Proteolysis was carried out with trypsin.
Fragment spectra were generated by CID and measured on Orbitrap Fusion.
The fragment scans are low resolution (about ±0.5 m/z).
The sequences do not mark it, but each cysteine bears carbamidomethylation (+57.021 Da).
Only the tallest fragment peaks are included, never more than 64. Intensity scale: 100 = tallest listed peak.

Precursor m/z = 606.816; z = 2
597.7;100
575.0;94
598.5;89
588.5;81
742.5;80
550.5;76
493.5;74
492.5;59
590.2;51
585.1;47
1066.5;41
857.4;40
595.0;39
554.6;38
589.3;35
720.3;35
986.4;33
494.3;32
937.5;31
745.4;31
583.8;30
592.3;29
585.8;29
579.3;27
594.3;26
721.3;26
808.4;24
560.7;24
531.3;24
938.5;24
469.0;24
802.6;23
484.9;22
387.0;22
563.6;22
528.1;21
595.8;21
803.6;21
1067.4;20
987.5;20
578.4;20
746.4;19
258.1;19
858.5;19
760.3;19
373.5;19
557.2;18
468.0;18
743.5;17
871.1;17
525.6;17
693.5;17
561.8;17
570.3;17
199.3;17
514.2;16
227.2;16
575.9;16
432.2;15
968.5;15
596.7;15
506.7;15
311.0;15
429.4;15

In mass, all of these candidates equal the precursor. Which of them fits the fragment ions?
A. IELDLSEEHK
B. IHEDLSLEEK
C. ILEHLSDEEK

Option: C; peptide: ILEHLSDEEK.

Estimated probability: 99%
Annotated peaks:
227.2  b_2
258.1  y_2-H2O
429.4  y_7^2+
550.5  y_9^2+
597.7  precursor-H2O^2+
693.5  b_6
720.3  y_6
808.4  b_7
857.4  y_7
858.5  y_7 isotope
937.5  b_8
938.5  b_8 isotope
968.5  y_8-H2O
986.4  y_8
987.5  y_8 isotope
1066.5  b_9
1067.4  b_9 isotope